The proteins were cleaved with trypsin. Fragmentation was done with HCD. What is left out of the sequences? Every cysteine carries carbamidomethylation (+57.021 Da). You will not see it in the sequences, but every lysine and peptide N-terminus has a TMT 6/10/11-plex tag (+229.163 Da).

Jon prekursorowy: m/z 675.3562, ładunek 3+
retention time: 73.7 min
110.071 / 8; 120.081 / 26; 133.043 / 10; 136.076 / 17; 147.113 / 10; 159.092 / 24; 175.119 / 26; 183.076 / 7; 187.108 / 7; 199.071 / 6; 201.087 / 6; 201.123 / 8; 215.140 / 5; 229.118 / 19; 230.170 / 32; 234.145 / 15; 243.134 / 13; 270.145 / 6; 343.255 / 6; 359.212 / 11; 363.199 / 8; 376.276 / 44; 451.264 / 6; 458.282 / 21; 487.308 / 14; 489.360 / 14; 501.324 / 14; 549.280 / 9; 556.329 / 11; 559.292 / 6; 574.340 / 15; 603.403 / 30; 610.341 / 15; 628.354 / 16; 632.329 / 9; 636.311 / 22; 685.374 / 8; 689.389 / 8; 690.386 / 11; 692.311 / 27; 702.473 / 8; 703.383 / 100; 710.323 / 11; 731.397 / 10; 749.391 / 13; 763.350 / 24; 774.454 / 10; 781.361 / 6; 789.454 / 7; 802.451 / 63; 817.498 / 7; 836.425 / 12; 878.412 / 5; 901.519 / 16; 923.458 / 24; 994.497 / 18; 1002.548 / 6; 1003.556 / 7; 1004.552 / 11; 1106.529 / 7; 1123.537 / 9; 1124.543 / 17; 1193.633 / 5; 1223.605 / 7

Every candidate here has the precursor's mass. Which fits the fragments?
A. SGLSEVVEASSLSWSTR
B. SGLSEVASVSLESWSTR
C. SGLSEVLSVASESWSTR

Choice A, SGLSEVVEASSLSWSTR. How many b and y ions does each candidate match? 14 for A, 8 for B and 9 for C.

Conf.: confident
Annotated peaks: 159.092: imm(W); 175.119: y1; 183.076: internal EA-H2O; 201.087: internal EA; 201.123: internal LS; 229.118: internal EV; 230.170: whole tag; 363.199: y3; 487.308: b3; 549.280: y4; 556.329: b4-H2O; 574.340: b4; 636.311: y5; 685.374: b5-H2O; 703.383: b5; 749.391: y6; 774.454: a6; 802.451: b6; 836.425: y7; 901.519: b7; 923.458: y8; 994.497: y9; 1123.537: y10